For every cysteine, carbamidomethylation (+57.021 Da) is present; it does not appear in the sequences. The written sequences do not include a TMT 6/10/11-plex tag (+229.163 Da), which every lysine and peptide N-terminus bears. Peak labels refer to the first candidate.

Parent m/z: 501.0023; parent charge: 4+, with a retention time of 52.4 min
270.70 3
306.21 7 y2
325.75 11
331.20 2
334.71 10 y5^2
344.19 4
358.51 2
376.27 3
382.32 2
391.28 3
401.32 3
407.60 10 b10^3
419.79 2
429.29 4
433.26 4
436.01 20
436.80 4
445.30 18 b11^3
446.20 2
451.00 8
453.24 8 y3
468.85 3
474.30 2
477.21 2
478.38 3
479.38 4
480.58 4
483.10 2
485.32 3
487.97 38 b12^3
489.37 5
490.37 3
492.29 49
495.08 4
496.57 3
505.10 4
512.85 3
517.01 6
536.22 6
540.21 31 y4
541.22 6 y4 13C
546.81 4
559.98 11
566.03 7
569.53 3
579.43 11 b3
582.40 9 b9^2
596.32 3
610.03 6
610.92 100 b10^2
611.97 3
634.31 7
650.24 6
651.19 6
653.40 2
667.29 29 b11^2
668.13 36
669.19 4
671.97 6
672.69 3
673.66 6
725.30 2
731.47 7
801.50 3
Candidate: VLHHMGGMAGLQSM[+15.9949]MR
Confidence: fair
Not ruled out: VLHHMGGMAGLQSMM[+15.9949]R [speculative]
These differ only in where the modification sits.

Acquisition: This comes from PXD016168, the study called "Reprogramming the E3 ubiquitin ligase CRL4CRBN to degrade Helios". Sample from Homo sapiens. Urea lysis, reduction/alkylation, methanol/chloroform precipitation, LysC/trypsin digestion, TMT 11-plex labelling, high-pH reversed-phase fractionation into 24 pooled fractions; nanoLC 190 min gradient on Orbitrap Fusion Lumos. Sample details: run type: fraction series; strain: Jurkat; material: cells; health: T-cell acute lymphoblastic leukemia cell line; time: 4 hours; tmt channels: vehicle (DMSO) x3, ALV1 1 µM, ALV2 1 µM; fraction: 6. Proteins were digested with trypsin. Spectra from Orbitrap Fusion Lumos, fragmentation method CID. MS2 resolution: low (0.5 m/z tolerance).